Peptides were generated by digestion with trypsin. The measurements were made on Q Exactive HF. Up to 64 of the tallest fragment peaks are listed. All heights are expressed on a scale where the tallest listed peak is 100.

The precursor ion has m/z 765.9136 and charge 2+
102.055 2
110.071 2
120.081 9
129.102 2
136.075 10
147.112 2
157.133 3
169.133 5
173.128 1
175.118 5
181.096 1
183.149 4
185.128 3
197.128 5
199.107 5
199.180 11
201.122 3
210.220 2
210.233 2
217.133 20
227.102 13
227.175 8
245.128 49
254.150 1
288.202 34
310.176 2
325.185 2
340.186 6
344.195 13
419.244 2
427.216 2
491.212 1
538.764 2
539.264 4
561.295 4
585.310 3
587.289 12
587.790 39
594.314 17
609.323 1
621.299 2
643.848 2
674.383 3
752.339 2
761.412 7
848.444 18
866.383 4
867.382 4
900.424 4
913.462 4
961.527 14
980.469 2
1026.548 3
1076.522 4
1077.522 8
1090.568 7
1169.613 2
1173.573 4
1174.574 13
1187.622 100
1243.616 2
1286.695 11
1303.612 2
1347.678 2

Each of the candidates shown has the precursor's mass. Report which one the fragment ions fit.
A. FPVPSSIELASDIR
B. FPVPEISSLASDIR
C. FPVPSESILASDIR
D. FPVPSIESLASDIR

It is B, FPVPEISSLASDIR. b and y ions that find a matching peak: 12 for A, 15 for B, 12 for C and 13 for D.

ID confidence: confident, 99%
Peak assignments: 102.055 is imm(E) | 120.081 is imm(F) | 157.133 is internal LA-CO | 169.133 is internal PV-CO | 173.128 is internal IS-CO | 175.118 is y1 | 185.128 is internal LA | 197.128 is internal PV | 199.107 is internal PE-CO | 201.122 is internal IS | 217.133 is a2 | 227.102 is internal PE | 245.128 is b2 | 288.202 is y2 | 340.186 is internal PEI | 344.195 is b3 | 427.216 is internal PEIS | 561.295 is y5 | 585.310 is y11-H2O^2+ | 594.314 is y11^2+ | 643.848 is y12^2+ | 674.383 is y6 | 761.412 is y7 | 848.444 is y8 | 961.527 is y9 | 1090.568 is y10 | 1169.613 is y11-H2O | 1187.622 is y11 | 1243.616 is b12 | 1286.695 is y12